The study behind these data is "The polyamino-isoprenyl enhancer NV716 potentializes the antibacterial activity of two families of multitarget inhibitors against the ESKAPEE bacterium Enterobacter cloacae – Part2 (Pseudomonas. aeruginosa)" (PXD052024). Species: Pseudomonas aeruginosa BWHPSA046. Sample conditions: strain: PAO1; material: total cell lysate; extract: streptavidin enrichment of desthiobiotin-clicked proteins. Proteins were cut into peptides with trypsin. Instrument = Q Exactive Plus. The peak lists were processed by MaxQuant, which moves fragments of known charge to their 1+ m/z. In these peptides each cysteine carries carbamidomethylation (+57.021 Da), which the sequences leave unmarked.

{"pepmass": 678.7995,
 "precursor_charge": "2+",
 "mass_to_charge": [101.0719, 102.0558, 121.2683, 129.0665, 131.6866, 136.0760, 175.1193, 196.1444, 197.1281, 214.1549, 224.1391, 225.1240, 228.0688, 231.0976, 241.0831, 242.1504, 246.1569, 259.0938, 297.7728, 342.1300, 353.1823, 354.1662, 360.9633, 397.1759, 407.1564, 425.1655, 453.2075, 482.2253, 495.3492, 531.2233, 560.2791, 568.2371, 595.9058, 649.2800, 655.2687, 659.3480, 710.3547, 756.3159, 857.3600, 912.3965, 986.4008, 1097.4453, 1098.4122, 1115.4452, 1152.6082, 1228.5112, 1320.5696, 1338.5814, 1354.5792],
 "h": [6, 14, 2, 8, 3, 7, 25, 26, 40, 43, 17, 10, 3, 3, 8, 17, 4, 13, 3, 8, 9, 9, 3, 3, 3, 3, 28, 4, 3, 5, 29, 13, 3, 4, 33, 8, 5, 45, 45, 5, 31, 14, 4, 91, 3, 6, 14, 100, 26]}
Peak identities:
y1+ 175.1193
y3+ 453.2075
y4+ 568.2371
y5+ 655.2687
y6+ 756.3159
y7+ 857.3600
y8+ 986.4008
y9+ 1115.4452
y10+ 1228.5112
b2+ 242.1504
y9-H2O+ 1097.4453
y9-NH3+ 1098.4122
b2-H2O+ 224.1391
b2-NH3+ 225.1240
b3-H2O+ 353.1823
b3-NH3+ 354.1662
b4-H2O+ 482.2253
a1+ 101.0719
a2+ 214.1549
int. ET 231.0976
int. EE-H2O 241.0831
int. EE 259.0938
E immonium 102.0558
Y immonium 136.0760
Potential peptides:
  QIEETTSDYDR (very strong)
Calculated mass: 1355.5841 Da
Explained intensity: 61%
Backbone bonds with an ion: 9 of 10
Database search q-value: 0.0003
Source protein: Chaperonin GroEL (groEL, P30718)
Location: 352-362
Taxon: Pseudomonas aeruginosa
Stretches of unproven order: Y9-D10